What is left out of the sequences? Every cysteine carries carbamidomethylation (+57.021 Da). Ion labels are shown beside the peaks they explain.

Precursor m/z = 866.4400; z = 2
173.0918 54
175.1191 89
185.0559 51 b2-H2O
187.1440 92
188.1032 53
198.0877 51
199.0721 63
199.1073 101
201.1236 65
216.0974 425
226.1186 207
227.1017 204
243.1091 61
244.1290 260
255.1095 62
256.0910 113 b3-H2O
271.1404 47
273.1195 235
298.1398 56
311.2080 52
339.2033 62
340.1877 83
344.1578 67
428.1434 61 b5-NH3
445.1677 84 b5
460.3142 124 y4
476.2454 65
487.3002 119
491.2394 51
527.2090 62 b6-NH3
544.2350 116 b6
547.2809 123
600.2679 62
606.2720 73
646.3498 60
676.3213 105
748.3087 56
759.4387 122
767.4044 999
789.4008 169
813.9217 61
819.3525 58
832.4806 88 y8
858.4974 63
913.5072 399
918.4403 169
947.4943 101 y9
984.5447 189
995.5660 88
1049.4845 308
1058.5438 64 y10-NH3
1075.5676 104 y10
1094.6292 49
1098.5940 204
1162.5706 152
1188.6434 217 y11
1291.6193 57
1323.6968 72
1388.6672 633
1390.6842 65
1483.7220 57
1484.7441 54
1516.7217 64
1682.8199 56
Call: DSAGNVLQDGDTVTVIK
P(correct): 90%
Modifications: none | Calculated monoisotopic mass: 1730.8687 Da | Precursor mass error: -1.9 ppm | Cleavages seen: 6 of 16 | Neutral mass: 1730.865 Da | Residues the ladder does not order: D1-N5, G10-V13, T14-K17

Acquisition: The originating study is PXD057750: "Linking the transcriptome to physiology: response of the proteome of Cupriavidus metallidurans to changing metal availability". The sample comes from Cupriavidus metallidurans CH34. Conditions of this sample: medium: Tris-buffered mineral salt medium with sodium gluconate. Peptides were produced with trypsin as the protease. Acquisition: HCD on Orbitrap Exploris 480.